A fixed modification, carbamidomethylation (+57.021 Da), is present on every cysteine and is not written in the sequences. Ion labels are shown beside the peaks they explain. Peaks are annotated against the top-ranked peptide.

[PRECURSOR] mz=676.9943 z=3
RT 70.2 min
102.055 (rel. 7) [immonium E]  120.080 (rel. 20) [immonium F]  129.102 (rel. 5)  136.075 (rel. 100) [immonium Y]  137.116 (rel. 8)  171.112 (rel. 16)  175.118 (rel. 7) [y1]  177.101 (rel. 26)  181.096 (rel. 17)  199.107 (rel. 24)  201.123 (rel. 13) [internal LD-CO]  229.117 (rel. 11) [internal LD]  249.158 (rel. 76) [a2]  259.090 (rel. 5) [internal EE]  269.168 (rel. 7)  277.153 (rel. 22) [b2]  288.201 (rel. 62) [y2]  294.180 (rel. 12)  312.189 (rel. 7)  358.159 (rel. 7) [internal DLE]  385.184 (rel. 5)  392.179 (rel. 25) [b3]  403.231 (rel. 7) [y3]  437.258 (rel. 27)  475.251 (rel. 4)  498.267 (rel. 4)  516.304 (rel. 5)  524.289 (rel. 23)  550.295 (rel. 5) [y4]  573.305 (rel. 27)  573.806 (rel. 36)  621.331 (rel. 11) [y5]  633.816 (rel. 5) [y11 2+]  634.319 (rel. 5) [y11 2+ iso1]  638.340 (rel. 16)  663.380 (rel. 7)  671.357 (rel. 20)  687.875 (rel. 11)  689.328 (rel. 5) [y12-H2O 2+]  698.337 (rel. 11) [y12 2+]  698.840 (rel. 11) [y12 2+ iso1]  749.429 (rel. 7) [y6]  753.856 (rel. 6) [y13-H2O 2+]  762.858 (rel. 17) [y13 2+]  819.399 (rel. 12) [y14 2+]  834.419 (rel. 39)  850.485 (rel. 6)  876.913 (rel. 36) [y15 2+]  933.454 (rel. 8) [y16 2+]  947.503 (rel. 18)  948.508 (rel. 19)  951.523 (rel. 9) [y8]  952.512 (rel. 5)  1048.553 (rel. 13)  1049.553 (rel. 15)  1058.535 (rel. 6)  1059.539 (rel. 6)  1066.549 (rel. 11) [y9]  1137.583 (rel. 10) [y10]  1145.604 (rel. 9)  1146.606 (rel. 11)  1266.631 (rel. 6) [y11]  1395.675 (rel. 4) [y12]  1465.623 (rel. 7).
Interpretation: YLDLEEEADTTKAFDLR
Certainty: confident
Modifications: none; Calculated mass: 2027.9688 Da; Error: -3.8 ppm; Explained intensity: 54%; Taxon: Homo sapiens; Neutral mass: 2027.961 Da; Stretches of unproven order: none

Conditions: Species: Homo sapiens. Conditions of this sample: extract: whole proteome; method: triplex SILAC (light/medium/heavy), basic reversed-phase fractionation, Q Exactive; silac mix: light lenalidomide 1 uM, medium lenalidomide 10 uM, heavy DMSO; fraction: 21. Digestion was done with trypsin. The fragments were produced by HCD.